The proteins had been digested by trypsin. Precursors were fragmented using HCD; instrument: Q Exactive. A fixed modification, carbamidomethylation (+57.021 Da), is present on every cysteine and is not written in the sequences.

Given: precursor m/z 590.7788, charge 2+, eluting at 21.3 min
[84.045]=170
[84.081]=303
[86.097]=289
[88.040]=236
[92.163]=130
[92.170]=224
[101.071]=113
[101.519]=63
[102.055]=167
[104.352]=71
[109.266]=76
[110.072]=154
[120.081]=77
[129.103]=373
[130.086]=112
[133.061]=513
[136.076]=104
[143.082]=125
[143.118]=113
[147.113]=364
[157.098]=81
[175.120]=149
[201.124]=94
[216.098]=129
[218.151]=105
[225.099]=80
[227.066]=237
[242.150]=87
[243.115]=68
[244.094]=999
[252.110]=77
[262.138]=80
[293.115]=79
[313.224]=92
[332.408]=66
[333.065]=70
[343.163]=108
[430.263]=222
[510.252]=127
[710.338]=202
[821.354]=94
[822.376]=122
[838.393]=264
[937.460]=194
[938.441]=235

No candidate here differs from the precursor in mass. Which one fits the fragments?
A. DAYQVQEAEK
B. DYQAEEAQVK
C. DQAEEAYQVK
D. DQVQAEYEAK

D, sequence DQVQAEYEAK.

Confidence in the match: 0.99
Explained peaks: 84.045 imm E-H2O, 84.081 imm K-NH3, 88.040 a1, 101.071 imm Q, 102.055 imm E, 129.103 y1-H2O, 130.086 y1-NH3, 136.076 imm Y, 147.113 y1, 201.124 y2-NH3, 216.098 a2, 218.151 y2, 227.066 b2-NH3, 244.094 b2, 293.115 EY internal, 343.163 b3, 510.252 y4, 710.338 y6, 821.354 y7-NH3, 838.393 y7, 937.460 y8